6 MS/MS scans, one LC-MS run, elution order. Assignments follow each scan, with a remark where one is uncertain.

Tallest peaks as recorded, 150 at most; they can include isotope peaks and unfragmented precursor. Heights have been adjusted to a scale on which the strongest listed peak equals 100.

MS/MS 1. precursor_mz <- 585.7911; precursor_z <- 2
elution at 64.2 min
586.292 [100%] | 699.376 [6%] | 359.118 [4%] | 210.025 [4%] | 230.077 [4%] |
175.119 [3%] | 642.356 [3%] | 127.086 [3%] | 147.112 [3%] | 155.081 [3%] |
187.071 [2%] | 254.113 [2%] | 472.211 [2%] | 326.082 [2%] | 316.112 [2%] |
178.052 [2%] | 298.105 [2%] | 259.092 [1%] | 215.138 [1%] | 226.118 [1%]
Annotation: 127.086 = int(GP-28); 147.112 = y(1); 155.081 = int(GP); 230.077 = b(2); 259.092 = int(EE); 359.118 = b(3); 642.356 = y(6); 699.376 = y(7)
Best candidate: (carb)-GEELGPGNVQK
Estimated confidence: fairly confident, 85%
Close rivals: n/a
Chemical formula: C48H79N15O19
Share of listed intensity explained: 18%
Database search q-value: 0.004
From protein: Mitochondrial carrier homolog 2 (MTCH2, Q9Y6C9)
Protein's organism: Homo sapiens

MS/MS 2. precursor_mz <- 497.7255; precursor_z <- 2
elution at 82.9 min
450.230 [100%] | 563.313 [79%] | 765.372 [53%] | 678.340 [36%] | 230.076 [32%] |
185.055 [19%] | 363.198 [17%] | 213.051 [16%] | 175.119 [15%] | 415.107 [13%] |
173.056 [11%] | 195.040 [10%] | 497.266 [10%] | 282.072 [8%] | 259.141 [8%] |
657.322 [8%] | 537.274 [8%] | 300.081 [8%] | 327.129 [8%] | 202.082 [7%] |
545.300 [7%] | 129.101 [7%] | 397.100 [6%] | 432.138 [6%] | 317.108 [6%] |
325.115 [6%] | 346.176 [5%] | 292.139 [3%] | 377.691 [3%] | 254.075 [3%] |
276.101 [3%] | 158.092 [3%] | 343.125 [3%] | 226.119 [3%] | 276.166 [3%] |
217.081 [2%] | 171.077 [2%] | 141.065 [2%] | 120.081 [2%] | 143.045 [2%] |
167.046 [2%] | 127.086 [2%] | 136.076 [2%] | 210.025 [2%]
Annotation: 158.092 = y(1)-17; 175.119 = y(1); 202.082 = a(2); 213.051 = b(2)-17; 230.076 = b(2); 259.141 = y(2)-17; 276.166 = y(2); 300.081 = b(3)-17; 317.108 = b(3); 363.198 = y(3); 415.107 = b(4)-17; 432.138 = b(4); 450.230 = y(4); 545.300 = y(5)-18; 563.313 = y(5); 678.340 = y(6); 765.372 = y(7)
Best candidate: N(deam)NSDISSTR
Estimated confidence: leaning, 65%
Close rivals: NN(deam)SDISSTR (doubtful, 35%)
From protein: Immunoglobulin heavy constant mu (IGHM, P01871)
Protein's organism: Homo sapiens

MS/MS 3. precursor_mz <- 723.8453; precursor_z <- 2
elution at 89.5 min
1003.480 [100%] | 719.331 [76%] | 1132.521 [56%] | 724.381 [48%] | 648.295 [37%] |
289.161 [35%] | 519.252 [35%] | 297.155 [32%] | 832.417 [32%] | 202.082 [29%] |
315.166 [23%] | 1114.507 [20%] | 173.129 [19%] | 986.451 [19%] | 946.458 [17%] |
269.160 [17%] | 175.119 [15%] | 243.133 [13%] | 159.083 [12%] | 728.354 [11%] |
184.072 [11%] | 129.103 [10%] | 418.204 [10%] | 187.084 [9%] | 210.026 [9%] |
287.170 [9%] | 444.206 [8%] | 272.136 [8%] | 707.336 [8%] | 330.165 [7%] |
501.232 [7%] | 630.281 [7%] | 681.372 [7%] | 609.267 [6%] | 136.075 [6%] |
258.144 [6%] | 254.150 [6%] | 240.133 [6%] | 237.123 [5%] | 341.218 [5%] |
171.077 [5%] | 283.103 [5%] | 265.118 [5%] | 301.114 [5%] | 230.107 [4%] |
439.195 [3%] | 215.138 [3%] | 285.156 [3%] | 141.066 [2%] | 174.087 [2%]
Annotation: 174.087 = a(2); 175.119 = y(1); 184.072 = b(2)-18; 202.082 = b(2); 215.138 = int(LE-28); 243.133 = int(LE); 272.136 = y(2)-17; 283.103 = int(EGN-18); 285.156 = int(GNL); 287.170 = a(3); 289.161 = y(2); 297.155 = b(3)-18; 301.114 = int(EGN); 315.166 = b(3); 330.165 = int(SLE); 418.204 = y(3); 444.206 = b(4); 501.232 = b(5); 519.252 = y(4); 630.281 = y(5)-18; 648.295 = y(5); 719.331 = y(6); 728.354 = b(7); 832.417 = y(7); 946.458 = y(8); 986.451 = y(9)-17; 1003.480 = y(9); 1114.507 = y(10)-18; 1132.521 = y(10)
Best candidate: (carb)-ASLEGNLAETENR
Estimated confidence: fairly confident, 85%
Close rivals: n/a
Chemical formula: C57H95N19O25
Share of listed intensity explained: 76%
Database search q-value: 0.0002
From protein: Keratin, type I cytoskeletal 17 (KRT17, Q04695)
Protein's organism: Homo sapiens

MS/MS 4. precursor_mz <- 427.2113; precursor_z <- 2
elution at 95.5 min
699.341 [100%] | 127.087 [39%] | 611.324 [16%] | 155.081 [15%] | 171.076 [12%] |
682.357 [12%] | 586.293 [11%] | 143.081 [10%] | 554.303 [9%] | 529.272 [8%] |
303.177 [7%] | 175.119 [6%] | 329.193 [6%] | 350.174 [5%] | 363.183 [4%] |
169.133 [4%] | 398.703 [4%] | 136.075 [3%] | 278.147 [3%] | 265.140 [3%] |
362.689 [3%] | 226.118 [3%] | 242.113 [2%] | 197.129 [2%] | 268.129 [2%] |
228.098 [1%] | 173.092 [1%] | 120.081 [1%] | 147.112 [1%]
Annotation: 127.087 = a(2); 143.081 = int(P(ox)G-28); 155.081 = b(2); 171.076 = int(P(ox)G); 175.119 = y(1); 242.113 = int(SGP); 265.140 = y(5)^2; 268.129 = b(3); 329.193 = y(3); 350.174 = y(7)^2; 398.703 = y(8)^2; 529.272 = y(5); 586.293 = y(6); 699.341 = y(7)
Best candidate: GPP(ox)GP(ox)SGPR
Estimated confidence: leaning, 70%
Close rivals: n/a

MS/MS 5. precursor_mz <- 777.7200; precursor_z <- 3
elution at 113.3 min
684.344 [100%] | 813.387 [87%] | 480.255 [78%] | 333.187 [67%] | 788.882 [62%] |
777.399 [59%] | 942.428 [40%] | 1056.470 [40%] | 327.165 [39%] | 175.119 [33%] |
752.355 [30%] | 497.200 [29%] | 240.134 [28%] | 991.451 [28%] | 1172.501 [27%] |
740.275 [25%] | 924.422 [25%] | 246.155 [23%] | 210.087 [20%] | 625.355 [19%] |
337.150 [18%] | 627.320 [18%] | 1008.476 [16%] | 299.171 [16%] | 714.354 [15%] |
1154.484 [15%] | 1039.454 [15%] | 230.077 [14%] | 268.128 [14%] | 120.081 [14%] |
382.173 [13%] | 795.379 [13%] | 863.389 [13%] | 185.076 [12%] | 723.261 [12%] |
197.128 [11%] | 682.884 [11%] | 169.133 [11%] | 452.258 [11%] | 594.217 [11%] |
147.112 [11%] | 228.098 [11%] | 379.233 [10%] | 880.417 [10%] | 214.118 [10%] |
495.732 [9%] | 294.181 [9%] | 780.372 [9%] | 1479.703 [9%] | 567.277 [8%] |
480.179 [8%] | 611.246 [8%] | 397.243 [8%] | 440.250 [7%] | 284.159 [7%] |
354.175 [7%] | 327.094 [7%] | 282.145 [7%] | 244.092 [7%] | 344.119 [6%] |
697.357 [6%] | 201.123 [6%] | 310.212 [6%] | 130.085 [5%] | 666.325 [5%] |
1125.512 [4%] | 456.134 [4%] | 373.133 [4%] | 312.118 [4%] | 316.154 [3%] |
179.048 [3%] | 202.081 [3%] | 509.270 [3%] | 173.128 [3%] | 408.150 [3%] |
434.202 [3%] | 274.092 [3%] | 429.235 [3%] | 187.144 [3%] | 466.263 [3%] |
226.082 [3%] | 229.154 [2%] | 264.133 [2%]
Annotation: 120.081 = immonium F; 130.085 = y(1)-17; 147.112 = y(1); 210.087 = b(2)-18; 228.098 = b(2); 264.133 = int(PPS-18); 282.145 = int(PPS); 294.181 = y(2); 299.171 = a(3); 310.212 = int(PVI); 327.165 = b(3); 397.243 = int(PVIS); 429.235 = int(ISID); 440.250 = b(4); 495.732 = y(9)-18^2; 509.270 = b(5)-18; 567.277 = y(5); 625.355 = int(PVISID); 752.355 = y(7); 780.372 = y(15)-17^2; 788.882 = y(15)^2; 863.389 = y(8)-17; 880.417 = y(8); 991.451 = y(9)-17; 1008.476 = y(9); 1479.703 = y(14)
Best candidate: (carb)-SPVISIDPPSSTVQQGQDASFK
Estimated confidence: fairly confident, 90%
Close rivals: n/a
Chemical formula: C100H159N27O37
Share of listed intensity explained: 27%
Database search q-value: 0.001
From protein: Basement membrane-specific heparan sulfate proteoglycan core protein (HSPG2, P98160)
Protein's organism: Homo sapiens

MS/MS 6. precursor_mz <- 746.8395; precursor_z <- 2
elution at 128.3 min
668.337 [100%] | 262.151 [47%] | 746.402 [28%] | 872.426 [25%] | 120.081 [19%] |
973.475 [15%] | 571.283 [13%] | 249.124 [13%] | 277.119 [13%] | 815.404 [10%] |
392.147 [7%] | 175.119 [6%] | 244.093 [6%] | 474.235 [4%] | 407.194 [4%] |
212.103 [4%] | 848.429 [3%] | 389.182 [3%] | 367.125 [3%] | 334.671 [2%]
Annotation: 120.081 = immonium F; 175.119 = y(1); 244.093 = int(N(deam)Q); 249.124 = a(2); 262.151 = y(2); 277.119 = b(2); 334.671 = y(6)^2; 392.147 = b(3); 407.194 = int(PPPD); 474.235 = y(4); 571.283 = y(5); 668.337 = y(6); 815.404 = y(7); 872.426 = y(8); 973.475 = y(9)
Best candidate: FEN(deam)QTGFPPPDSR
Estimated confidence: fairly confident, 90%
Close rivals: n/a
Chemical formula: C66H93N17O23
Share of listed intensity explained: 87%
From protein: Versican core protein (VCAN, P13611)
Protein's organism: Homo sapiens

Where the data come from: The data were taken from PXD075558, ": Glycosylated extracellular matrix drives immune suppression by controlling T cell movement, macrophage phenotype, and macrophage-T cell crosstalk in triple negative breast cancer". The biological source of the sample is Homo sapiens. For digestion, trypsin was used. The spectra were recorded on Q Exactive.